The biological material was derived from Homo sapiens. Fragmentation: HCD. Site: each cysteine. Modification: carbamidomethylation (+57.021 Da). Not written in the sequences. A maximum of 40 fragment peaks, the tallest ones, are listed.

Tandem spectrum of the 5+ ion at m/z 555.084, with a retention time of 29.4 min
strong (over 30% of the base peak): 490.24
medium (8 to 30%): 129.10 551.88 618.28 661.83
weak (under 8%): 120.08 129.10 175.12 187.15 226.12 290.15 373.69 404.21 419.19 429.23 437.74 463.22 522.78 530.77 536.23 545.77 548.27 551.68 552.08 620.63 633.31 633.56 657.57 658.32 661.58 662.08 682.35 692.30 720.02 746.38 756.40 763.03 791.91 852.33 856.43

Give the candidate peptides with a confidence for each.
* KLDKENAIDRAEQAEADKKQAEDR	very strong

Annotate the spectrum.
{"618.28": "y5", "551.88": "precursor-NH3^5 M+1", "437.74": "y7^2", "551.68": "precursor-NH3^5", "746.38": "y6", "552.08": "precursor-NH3^5 M+2", "658.32": "y17^3", "175.12": "y1", "720.02": "y19^3", "756.40": "b13^2", "620.63": "y16^3", "763.03": "y20^3", "373.69": "y6^2", "791.91": "b14^2", "530.77": "y9^2", "856.43": "b15^2", "290.15": "y2", "419.19": "y3", "633.31": "b17^3", "429.23": "y7-NH3^2"}

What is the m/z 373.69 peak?
m/z 373.69 is labelled y6^2, which refers to the last 6 residues (KQAEDR), charge 2+.

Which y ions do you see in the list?
y1, y2, y3, y5, y6, y7, y9, y16, y17, y19 and y20.

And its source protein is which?
Tropomyosin beta chain (TPM2, P07951), residues 12 to 35.

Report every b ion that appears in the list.
b13, b14, b15 and b17.